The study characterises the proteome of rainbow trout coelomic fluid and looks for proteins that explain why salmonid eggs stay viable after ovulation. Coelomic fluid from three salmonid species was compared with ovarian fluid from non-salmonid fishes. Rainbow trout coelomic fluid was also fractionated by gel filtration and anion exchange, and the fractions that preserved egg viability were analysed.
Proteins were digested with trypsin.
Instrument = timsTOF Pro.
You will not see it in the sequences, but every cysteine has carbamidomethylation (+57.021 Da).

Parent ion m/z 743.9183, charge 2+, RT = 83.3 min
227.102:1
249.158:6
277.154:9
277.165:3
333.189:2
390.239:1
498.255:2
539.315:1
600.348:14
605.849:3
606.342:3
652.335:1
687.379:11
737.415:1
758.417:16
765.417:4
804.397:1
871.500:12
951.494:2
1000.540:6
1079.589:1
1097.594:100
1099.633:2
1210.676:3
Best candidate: YLIPEIASPGIWK, high
Chemical formula: C73H111N15O18; Calculated mass: 1485.8232 Da; Precursor mass error: -0.7 ppm; Cleavages seen: 8 of 12; Protein match: Complement C3-like (LOC113097363, A0A6P6PBH0); Location: 193-205; Observed mass: 1485.822 Da
Fragment matches:
227.102:1 internal PE
249.158:6 a2
277.154:9 b2
277.165:3 ?
333.189:2 y2
390.239:1 b3
498.255:2 internal PEIAS
539.315:1 ?
600.348:14 y5
605.849:3 y11++
606.342:3 ?
652.335:1 ?
687.379:11 y6
737.415:1 ?
758.417:16 y7
765.417:4 ?
804.397:1 ?
871.500:12 y8
951.494:2 ?
1000.540:6 y9
1079.589:1 y10-H2O
1097.594:100 y10
1099.633:2 ?
1210.676:3 y11